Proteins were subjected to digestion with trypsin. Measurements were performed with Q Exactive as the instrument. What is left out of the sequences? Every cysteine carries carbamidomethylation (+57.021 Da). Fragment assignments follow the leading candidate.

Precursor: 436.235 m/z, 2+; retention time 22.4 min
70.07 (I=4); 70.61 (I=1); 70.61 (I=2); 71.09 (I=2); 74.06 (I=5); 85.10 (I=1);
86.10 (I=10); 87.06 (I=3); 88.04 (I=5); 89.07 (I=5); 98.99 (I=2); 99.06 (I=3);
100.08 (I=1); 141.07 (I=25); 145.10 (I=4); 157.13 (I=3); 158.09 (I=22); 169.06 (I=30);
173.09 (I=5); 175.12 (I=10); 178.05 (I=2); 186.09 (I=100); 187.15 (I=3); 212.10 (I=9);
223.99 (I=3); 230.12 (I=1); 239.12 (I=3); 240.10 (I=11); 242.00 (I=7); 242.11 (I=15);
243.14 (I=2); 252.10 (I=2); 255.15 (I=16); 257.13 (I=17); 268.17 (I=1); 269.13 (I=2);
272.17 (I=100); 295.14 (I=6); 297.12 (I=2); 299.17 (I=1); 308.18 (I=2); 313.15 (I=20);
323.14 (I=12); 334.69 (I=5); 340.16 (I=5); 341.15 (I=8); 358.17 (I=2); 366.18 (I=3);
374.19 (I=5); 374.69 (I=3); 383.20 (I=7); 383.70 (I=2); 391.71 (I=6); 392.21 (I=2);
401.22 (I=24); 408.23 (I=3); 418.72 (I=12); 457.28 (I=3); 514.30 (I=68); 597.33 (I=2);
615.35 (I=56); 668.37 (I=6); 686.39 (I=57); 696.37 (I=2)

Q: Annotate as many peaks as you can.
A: 175.12: y1; 272.17: y2; 401.22: y3; 514.30: y4; 615.35: y5; 308.18: y5(2+); 686.39: y6; 186.09: b2; 257.13: b3; 358.17: b4; 255.15: y2-NH3; 383.20: y3-H2O; 597.33: y5-H2O; 299.17: y5-H2O(2+); 668.37: y6-H2O; 334.69: y6-H2O(2+); 391.71: y7-H2O(2+); 392.21: y7-NH3(2+); 169.06: b2-NH3; 239.12: b3-H2O; 240.10: b3-NH3; 340.16: b4-H2O; 341.15: b4-NH3; 158.09: a2; 145.10: internal AT-CO; 173.09: internal AT; 243.14: internal IE; 70.07: immonium P; 74.06: immonium T; 86.10: immonium L/I; 87.06: immonium N

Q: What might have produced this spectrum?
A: ANATIEPR
Posterior probability: 0.99

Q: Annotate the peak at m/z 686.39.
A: m/z 686.39 corresponds to y6, i.e. the last 6 residues (ATIEPR), charge 1+.

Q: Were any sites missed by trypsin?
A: None.

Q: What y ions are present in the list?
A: y1, y2, y3, y4, y5 and y6.